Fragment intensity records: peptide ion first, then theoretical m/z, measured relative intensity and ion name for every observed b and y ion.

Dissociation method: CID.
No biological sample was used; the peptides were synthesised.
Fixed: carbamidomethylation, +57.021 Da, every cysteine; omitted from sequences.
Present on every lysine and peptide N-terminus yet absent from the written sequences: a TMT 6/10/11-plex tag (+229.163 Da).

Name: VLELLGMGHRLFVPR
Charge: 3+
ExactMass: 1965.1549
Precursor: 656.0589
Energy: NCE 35
mz: [259.658, 272.172, 329.239, 371.240, 394.250, 442.323, 462.780, 491.291, 518.309, 556.811, 571.365, 585.322, 590.341, 631.393, 641.864, 668.392, 684.449, 698.406, 724.934, 762.927, 787.494, 797.533, 798.468, 819.469, 848.003, 854.555, 896.529, 981.574, 985.595, 1042.617, 1169.636, 1179.676]
intensity: [1, 15, 23, 8, 3, 15, 13, 8, 18, 15, 54, 18, 9, 37, 37, 13, 36, 69, 20, 24, 3, 22, 82, 100, 98, 28, 39, 1, 7, 13, 1, 2]
ion: ["y4++", "y2+", "b1+", "y3+", "y6++", "b2+", "y7++", "y8++", "y4+", "y9++", "b3+", "y10++", "b9++", "y5+", "y11++", "b10++", "b4+", "y12++", "b11++", "y13++", "y6+", "b5+", "b12++", "y14++", "b13++", "b6+", "b14++", "y8+", "b7+", "b8+", "y10+", "b9+"]

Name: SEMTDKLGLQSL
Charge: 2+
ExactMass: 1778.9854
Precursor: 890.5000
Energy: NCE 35
mz: [317.202, 446.245, 575.813, 577.285, 630.382, 632.355, 660.865, 667.881, 678.333, 717.407, 781.437, 793.360, 824.953, 987.640, 1102.667, 1150.618, 1203.715, 1263.702, 1320.723, 1334.755, 1433.807, 1463.798]
intensity: [2, 11, 20, 7, 1, 28, 33, 3, 4, 47, 100, 74, 45, 54, 6, 5, 6, 4, 3, 8, 3, 2]
ion: ["b1+", "b2+", "b6++", "b3+", "y6+", "b7++", "b8++", "y10++", "b4+", "b9++", "b10++", "b5+", "b11++", "y7+", "y8+", "b6+", "y9+", "b7+", "b8+", "y10+", "b9+", "y11+"]

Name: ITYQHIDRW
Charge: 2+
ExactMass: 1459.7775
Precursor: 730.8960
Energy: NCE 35
mz: [343.254, 361.198, 427.717, 436.745, 444.302, 476.225, 493.287, 509.249, 550.801, 559.773, 589.309, 607.365, 628.851, 735.424, 854.427, 872.483, 985.567, 1017.490, 1100.594, 1118.538]
intensity: [22, 51, 2, 18, 11, 5, 9, 2, 20, 7, 13, 29, 100, 18, 9, 22, 13, 15, 69, 49]
ion: ["b1+", "y2+", "y6++", "b5++", "b2+", "y3+", "b6++", "y7++", "b7++", "y8++", "y4+", "b3+", "b8++", "b4+", "y6+", "b5+", "b6+", "y7+", "b7+", "y8+"]

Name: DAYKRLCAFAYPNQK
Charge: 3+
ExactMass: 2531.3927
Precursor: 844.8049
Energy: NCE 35
mz: [345.197, 358.219, 376.276, 416.234, 475.269, 504.334, 546.832, 579.298, 584.322, 603.374, 618.377, 664.337, 683.389, 715.430, 718.908, 720.879, 792.442, 798.930, 827.961, 878.493, 909.492, 936.555, 949.530, 958.019, 977.558, 1015.040, 1059.090, 1079.069, 1094.609, 1096.599, 1167.636, 1205.741, 1327.667, 1440.751, 1654.914, 1817.977]
intensity: [31, 12, 42, 9, 5, 11, 11, 3, 5, 6, 11, 6, 8, 100, 9, 5, 70, 11, 72, 20, 73, 11, 16, 6, 6, 16, 9, 23, 30, 6, 9, 2, 5, 3, 3, 5]
ion: ["b1+", "y4++", "y1+", "b2+", "y6++", "y2+", "b5++", "b3+", "y8++", "b6++", "y3+", "y9++", "b7++", "y4+", "b8++", "y10++", "b9++", "y11++", "b10++", "y5+", "b11++", "b4+", "y6+", "b12++", "y12++", "b13++", "y13++", "b14++", "y14++", "y7+", "y8+", "b6+", "y9+", "y10+", "b10+", "b11+"]

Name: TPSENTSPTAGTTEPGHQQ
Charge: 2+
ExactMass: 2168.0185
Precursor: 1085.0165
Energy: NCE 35
mz: [331.218, 412.194, 428.271, 469.215, 515.303, 566.268, 644.345, 655.802, 695.311, 758.388, 796.358, 859.436, 871.385, 897.406, 919.911, 946.468, 947.953, 954.428, 1011.982, 1025.465, 1043.521, 1126.512, 1144.568, 1215.605, 1223.565, 1272.627, 1310.597, 1373.675, 1411.645, 1474.722, 1525.688, 1603.765, 1654.730, 1700.818, 1757.839, 1838.815, 1894.898]
intensity: [6, 8, 2, 6, 6, 81, 16, 3, 6, 4, 6, 12, 1, 4, 14, 45, 51, 12, 71, 7, 25, 4, 7, 17, 27, 1, 14, 7, 5, 10, 3, 100, 3, 1, 8, 25, 7]
ion: ["b1+", "y3+", "b2+", "y4+", "b3+", "y5+", "b4+", "y13++", "y6+", "b5+", "y7+", "b6+", "y17++", "y8+", "y18++", "b7+", "b17++", "y9+", "b18++", "y10+", "b8+", "y11+", "b9+", "b10+", "y12+", "b11+", "y13+", "b12+", "y14+", "b13+", "y15+", "b14+", "y16+", "b15+", "b16+", "y18+", "b17+"]

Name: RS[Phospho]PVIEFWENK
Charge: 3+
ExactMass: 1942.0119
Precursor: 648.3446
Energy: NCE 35
mz: [188.642, 193.639, 277.138, 310.184, 325.665, 375.199, 376.276, 386.271, 403.224, 431.741, 476.758, 490.319, 496.262, 541.279, 553.270, 569.797, 597.821, 619.361, 662.836, 695.882, 727.358, 749.391, 779.381, 784.379, 805.441, 862.475, 952.509, 991.518, 1081.552, 1138.586, 1194.636, 1390.757]
intensity: [2, 2, 9, 5, 1, 42, 63, 14, 7, 45, 7, 80, 86, 11, 13, 53, 13, 100, 15, 65, 60, 9, 5, 21, 62, 8, 49, 8, 40, 21, 10, 1]
ion: ["y1++", "b1++", "b2++", "y3++", "b3++", "b4++", "y1+", "b1+", "y4++", "b5++", "y5++", "y2+", "b6++", "y6++", "b2+", "b7++", "y7++", "y3+", "b8++", "y9++", "b9++", "b4+", "y10++", "b10++", "y4+", "b5+", "y5+", "b6+", "y6+", "b7+", "y7+", "y9+"]

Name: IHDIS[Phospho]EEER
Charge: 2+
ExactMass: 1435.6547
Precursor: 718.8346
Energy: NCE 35
mz: [304.162, 343.254, 433.204, 438.215, 480.313, 547.711, 562.247, 567.258, 595.340, 631.779, 708.424, 729.245, 842.329, 875.423, 957.356, 1004.465, 1094.415, 1133.508, 1262.550]
intensity: [25, 10, 12, 2, 7, 3, 18, 3, 100, 16, 8, 4, 14, 2, 3, 3, 6, 7, 8]
ion: ["y2+", "b1+", "y3+", "b5++", "b2+", "y8++", "y4+", "b7++", "b3+", "b8++", "b4+", "y5+", "y6+", "b5+", "y7+", "b6+", "y8+", "b7+", "b8+"]